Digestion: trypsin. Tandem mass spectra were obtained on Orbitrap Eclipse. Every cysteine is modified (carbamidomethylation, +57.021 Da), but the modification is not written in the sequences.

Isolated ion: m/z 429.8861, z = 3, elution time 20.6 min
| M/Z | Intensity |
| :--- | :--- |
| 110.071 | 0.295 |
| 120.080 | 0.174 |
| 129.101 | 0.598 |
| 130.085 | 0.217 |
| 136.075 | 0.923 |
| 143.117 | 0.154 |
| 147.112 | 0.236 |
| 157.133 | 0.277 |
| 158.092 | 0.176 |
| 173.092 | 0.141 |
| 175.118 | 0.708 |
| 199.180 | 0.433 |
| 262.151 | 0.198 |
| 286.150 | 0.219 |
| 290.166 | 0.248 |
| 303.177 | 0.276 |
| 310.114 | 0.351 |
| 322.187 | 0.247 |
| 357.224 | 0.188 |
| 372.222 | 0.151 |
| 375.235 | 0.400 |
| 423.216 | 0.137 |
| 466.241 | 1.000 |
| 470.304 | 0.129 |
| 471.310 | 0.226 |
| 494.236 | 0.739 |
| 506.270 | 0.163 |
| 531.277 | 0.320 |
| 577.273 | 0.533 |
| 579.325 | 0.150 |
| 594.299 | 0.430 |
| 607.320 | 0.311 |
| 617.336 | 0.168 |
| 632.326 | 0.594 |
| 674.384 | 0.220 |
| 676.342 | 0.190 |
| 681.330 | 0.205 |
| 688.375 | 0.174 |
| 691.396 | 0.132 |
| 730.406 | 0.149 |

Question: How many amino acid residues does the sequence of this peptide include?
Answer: 11 residues long.

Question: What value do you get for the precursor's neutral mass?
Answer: 1286.636 Da, which is the difference m/z − 1.00728 multiplied by 3.

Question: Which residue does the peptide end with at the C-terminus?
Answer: Arginine [R].

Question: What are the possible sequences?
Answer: ALHGDISQYQR (prob. 99%)

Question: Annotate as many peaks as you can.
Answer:
110.071 → immonium H
136.075 → immonium Y
157.133 → a2+
158.092 → y1-NH3+
175.118 → y1+
286.150 → y2-NH3+
303.177 → y2+
310.114 → internal HGD
322.187 → b3+
466.241 → y3+
494.236 → b5+
577.273 → y4-NH3+
579.325 → a6+
594.299 → y4+
607.320 → b6+
676.342 → b7-H2O+
681.330 → y5+

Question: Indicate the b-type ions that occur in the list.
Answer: b3, b5 and b6.

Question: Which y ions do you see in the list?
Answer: y1, y2, y3, y4 and y5.

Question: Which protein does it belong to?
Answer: DEAD-box ATP-dependent RNA helicase 3 (KIW84_064259, A0A9D4WDV2, Pisum sativum), residues 369 to 379.